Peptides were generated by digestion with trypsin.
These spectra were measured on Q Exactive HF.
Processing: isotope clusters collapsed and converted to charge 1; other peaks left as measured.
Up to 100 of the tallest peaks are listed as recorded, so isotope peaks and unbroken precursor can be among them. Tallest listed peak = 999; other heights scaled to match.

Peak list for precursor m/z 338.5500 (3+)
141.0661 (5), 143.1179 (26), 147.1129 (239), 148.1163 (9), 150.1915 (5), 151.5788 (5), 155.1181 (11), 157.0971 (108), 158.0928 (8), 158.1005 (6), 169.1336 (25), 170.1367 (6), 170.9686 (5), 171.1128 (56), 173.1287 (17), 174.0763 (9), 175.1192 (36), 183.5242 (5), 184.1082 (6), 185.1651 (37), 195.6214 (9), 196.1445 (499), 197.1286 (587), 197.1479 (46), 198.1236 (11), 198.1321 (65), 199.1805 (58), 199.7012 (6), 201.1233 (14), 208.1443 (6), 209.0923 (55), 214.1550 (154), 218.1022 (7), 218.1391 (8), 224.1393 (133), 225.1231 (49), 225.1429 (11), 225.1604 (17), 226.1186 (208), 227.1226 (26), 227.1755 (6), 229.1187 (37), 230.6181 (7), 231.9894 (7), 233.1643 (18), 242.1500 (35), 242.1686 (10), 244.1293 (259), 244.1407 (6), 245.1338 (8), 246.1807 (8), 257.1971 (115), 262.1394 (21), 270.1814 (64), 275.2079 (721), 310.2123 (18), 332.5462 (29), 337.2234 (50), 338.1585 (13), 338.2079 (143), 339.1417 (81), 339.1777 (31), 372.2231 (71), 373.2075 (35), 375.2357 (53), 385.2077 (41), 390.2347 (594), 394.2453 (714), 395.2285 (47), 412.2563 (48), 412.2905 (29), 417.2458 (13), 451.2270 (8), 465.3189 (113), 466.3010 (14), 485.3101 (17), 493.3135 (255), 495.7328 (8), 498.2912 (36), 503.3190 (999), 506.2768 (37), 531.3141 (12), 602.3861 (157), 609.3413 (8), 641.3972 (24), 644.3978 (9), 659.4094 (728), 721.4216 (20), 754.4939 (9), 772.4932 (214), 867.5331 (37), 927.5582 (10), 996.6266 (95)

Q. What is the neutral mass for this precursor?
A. Evaluating 3 × (m/z − 1.00728) gives 1012.628 Da.

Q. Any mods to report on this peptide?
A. Modifications to report: none.

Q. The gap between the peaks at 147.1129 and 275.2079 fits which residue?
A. The two peaks differ by 128.0950; this matches lysine (K), residue mass 128.0950.

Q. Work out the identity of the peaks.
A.
ion	m/z
internal LG-CO	143.1179
y1	147.1129
y1 isotope	148.1163
internal GV	157.0971
internal GV isotope	158.1005
internal LG	171.1128
y3++	195.6214
internal IL-CO	199.1805
internal ID-CO	201.1233
a2	214.1550
b2-H2O	224.1393
b2-NH3	225.1231
b2-H2O isotope	225.1429
internal IL	227.1755
internal ID	229.1187
b2	242.1500
internal DK	244.1293
internal DK isotope	245.1338
y2-H2O	257.1971
internal LGV	270.1814
y2	275.2079
parent-H2O+++	332.5462
y3-H2O	372.2231
y3-NH3	373.2075
internal GVID	385.2077
y3	390.2347
b4-H2O	394.2453
b4-NH3	395.2285
b4	412.2563
y4-H2O	485.3101
b5-H2O	493.3135
y4	503.3190
y5	602.3861
y6-H2O	641.3972
y6	659.4094
b7-H2O	721.4216
y7	772.4932
b8	867.5331

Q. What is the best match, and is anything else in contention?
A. QILGVIDKK
Probability: 99%

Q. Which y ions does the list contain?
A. y1, y2, y3, y4, y5, y6 and y7.